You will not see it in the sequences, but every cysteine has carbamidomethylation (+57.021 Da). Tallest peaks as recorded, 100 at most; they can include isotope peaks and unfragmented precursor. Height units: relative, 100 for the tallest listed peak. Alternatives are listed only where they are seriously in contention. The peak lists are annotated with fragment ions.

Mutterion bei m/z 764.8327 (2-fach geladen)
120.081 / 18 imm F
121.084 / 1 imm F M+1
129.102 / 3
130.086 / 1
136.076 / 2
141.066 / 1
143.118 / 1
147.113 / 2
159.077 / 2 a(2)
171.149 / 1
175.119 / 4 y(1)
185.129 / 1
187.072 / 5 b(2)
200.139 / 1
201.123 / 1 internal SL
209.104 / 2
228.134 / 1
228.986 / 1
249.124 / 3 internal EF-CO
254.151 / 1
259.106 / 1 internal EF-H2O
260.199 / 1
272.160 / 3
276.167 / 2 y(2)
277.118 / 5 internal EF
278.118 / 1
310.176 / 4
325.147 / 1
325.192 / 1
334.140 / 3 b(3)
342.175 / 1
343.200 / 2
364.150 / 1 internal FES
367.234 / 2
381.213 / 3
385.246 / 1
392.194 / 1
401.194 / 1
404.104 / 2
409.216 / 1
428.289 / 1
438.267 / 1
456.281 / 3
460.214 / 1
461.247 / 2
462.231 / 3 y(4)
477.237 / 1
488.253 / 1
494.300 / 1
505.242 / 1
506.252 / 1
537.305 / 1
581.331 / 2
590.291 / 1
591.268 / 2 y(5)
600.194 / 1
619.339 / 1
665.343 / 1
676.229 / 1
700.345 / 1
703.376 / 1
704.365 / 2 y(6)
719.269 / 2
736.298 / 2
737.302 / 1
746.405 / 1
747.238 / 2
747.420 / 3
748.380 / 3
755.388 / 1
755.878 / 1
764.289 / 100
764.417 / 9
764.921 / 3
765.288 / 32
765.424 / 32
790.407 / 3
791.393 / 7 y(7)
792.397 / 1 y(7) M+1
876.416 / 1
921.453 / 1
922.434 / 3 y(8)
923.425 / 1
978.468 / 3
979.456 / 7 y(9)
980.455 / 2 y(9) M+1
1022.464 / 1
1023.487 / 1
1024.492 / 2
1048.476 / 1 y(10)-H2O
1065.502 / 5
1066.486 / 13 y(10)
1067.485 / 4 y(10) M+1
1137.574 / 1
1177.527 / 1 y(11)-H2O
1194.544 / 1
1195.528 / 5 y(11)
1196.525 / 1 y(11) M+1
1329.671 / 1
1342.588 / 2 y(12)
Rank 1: GEFESGMSLEGQ[Deamidated]TR [0.90]
Mods: deamidation on Q12
Mass error: -0.2 ppm
Backbone bonds with an ion: 11 of 13
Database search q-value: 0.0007

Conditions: Recorded for this sample: organism: Metallosphaera javensis; material: whole cells; treatment: none (host monoculture). The protease here was trypsin. The instrument was Orbitrap Exploris 480, and the fragmentation method was HCD.